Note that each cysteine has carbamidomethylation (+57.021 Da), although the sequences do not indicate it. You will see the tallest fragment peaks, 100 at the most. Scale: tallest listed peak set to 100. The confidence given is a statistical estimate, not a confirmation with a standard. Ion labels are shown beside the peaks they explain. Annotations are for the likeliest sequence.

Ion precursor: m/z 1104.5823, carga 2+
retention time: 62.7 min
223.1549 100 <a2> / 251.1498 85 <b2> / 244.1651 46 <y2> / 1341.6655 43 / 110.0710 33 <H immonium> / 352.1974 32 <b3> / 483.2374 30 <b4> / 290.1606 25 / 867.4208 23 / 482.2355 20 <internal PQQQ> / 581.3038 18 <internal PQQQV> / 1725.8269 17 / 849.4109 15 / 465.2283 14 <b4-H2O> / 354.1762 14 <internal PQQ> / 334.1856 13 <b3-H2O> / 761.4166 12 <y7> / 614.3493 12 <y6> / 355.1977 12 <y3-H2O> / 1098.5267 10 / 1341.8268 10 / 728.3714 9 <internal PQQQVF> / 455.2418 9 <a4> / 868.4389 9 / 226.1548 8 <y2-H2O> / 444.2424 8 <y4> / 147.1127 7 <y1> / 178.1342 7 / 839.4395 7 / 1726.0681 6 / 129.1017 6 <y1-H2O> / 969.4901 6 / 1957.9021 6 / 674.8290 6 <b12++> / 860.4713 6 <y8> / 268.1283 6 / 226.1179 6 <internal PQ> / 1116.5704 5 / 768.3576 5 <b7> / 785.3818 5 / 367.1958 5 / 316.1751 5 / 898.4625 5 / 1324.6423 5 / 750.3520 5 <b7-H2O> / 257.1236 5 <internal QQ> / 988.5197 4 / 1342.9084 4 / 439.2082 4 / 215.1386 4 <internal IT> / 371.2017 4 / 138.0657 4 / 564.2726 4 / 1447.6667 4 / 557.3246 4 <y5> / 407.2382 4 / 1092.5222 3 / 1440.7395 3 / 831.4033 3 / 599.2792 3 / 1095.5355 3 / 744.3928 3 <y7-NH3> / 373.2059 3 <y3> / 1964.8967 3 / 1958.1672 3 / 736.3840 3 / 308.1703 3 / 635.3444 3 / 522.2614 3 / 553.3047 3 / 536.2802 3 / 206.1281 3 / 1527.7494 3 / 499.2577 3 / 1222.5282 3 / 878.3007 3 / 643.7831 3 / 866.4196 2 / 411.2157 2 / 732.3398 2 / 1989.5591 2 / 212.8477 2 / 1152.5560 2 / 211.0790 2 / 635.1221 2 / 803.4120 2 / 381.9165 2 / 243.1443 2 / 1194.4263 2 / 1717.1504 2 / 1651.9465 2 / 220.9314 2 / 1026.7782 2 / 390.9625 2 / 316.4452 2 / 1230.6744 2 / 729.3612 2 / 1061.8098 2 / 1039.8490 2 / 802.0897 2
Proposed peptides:
1. HITMPTSVPQQQVFGLAEPK: 0.99
Mods: none; Theoretical neutral mass: 2207.1409 Da; Error: +4.2 ppm; Bond coverage: 12 of 19; Taxon: Homo sapiens; Precursor neutral mass: 2207.150 Da; Residues the ladder does not order: H1-I2, P5-S7, V8-Q12

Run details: Taxonomy: Homo sapiens. Sample conditions: clinical group: histologically normal; time: adult; material: CD8+ T cells; extract: basic reversed-phase peptide fractionation; method: basic reversed-phase fractionation, LTQ Orbitrap Elite; fraction: 21. The peptides result from digestion with trypsin. Tandem mass spectra were obtained by HCD.